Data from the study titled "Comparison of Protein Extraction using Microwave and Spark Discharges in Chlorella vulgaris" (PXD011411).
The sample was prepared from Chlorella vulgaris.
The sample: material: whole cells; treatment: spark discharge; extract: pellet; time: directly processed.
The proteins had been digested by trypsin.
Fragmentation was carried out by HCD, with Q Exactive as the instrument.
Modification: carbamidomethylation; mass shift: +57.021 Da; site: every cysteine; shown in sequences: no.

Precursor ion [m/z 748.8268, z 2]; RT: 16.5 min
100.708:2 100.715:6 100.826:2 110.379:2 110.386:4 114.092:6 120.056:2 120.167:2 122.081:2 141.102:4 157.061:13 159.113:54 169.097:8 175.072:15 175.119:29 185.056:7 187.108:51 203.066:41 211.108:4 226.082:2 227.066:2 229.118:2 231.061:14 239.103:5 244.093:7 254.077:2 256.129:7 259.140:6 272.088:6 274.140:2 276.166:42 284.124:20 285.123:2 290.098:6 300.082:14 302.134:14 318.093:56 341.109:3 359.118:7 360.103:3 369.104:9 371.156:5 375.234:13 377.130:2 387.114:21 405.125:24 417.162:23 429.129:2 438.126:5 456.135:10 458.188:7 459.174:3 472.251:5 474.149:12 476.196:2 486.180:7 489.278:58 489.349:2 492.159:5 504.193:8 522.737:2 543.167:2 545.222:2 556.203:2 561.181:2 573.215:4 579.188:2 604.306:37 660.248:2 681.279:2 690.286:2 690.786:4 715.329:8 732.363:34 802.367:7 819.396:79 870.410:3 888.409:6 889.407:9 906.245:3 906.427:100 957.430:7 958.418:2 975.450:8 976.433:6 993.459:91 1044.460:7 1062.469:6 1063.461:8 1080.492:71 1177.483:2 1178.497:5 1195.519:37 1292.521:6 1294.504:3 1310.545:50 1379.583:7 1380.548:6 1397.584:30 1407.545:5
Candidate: VSDDSSSSQDNVTR (99%)
Mods: none; Calculated monoisotopic mass: 1495.6387 Da; Matched intensity: 84%; Protein match: V-type proton ATPase subunit G (D9Q98_008603, A0A9D4YUD8); Neutral mass: 1495.639 Da
Assignments:
| m/z | ion |
|---|---|
| 157.061 | SS-H2O internal |
| 159.113 | a2 |
| 169.097 | b2-H2O |
| 175.072 | SS internal |
| 175.119 | y1 |
| 185.056 | SD-H2O internal |
| 187.108 | b2 |
| 203.066 | SD internal |
| 231.061 | DD internal |
| 244.093 | QD internal |
| 259.140 | y2-NH3 |
| 272.088 | DSS-H2O internal |
| 274.140 | a3 |
| 276.166 | y2 |
| 284.124 | b3-H2O |
| 290.098 | DSS internal |
| 300.082 | SDD-H2O internal |
| 302.134 | b3 |
| 318.093 | SDD internal |
| 375.234 | y3 |
| 377.130 | DSSS internal |
| 405.125 | SDDS internal |
| 417.162 | b4 |
| 472.251 | y4-NH3 |
| 476.196 | a5 |
| 486.180 | b5-H2O |
| 489.278 | y4 |
| 504.193 | b5 |
| 573.215 | b6-H2O |
| 604.306 | y5 |
| 660.248 | b7-H2O |
| 690.286 | y13-H2O^2+ |
| 690.786 | y13-NH3^2+ |
| 732.363 | y6 |
| 802.367 | y7-NH3 |
| 819.396 | y7 |
| 888.409 | y8-H2O |
| 889.407 | y8-NH3 |
| 906.427 | y8 |
| 975.450 | y9-H2O |
| 976.433 | y9-NH3 |
| 993.459 | y9 |
| 1063.461 | y10-NH3 |
| 1080.492 | y10 |
| 1178.497 | y11-NH3 |
| 1195.519 | y11 |
| 1310.545 | y12 |
| 1380.548 | y13-NH3 |
| 1397.584 | y13 |